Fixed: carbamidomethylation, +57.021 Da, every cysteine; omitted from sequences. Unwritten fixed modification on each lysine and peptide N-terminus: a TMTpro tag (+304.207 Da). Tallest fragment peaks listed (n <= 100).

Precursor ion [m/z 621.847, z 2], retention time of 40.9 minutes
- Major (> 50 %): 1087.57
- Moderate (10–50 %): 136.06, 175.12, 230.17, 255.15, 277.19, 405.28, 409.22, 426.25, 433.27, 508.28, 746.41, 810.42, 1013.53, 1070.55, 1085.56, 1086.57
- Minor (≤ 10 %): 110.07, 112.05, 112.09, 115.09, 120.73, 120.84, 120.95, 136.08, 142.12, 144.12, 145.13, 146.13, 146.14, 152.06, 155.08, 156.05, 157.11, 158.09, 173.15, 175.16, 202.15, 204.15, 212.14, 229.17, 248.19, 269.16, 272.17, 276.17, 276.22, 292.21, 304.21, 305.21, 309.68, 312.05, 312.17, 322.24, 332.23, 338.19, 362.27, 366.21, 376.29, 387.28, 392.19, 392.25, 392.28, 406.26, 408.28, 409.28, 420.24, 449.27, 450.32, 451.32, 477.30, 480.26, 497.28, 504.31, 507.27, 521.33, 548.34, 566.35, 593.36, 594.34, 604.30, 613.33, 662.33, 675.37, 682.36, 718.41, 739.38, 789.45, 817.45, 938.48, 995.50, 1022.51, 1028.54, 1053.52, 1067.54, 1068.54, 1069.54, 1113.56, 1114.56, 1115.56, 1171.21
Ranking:
1) QAGGGAAPGPR - confident
Molecular formula: C46[13C]7H88N16[15N]2O16 | Calculated monoisotopic mass: 1241.6801 Da | Explained intensity: 27% | Protein's organism: Homo sapiens | Neutral mass: 1241.679 Da | Residues whose order the peaks leave open: P8-G9
Fragment ions: 175.12 y1 | 272.17 y2 | 426.25 y4 | 497.28 y5 | 682.36 y8 | 739.38 y9 | 810.42 y10 | 433.27 b1 | 504.31 b2 | 675.37 b5 | 746.41 b6 | 817.45 b7 | 157.11 y1-H2O | 158.09 y1-NH3 | 255.15 y2-NH3 | 312.17 y3-NH3 | 409.22 y4-NH3 | 480.26 y5-NH3 | 405.28 a1 | 718.41 a6 | 789.45 a7 | 613.33 prec-NH3++ | 112.09 Imm-R-NH3 | 305.21 tag ion

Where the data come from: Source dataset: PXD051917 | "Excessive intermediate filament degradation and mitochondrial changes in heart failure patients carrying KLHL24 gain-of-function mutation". Organism(s): Homo sapiens. The study asks how a gain-of-function mutation in the ubiquitin ligase adaptor KLHL24 causes heart failure. It compares patient-derived induced pluripotent stem cell cardiomyocytes carrying the mutation with gene-repaired isogenic controls by TMT proteomics, and patient left ventricle tissue with control tissue by label-free proteomics. Cardiomyocytes were lysed in SDS, reduced, alkylated, digested with trypsin, labelled with TMTpro, pooled and split into 20 high-pH fractions. FFPE heart tissue was digested label-free. Both were run on nanoLC C18 with Orbitrap Exploris 480 DDA. Digest: trypsin. For these measurements the instrument was Orbitrap Exploris 480 and fragmentation was done by HCD.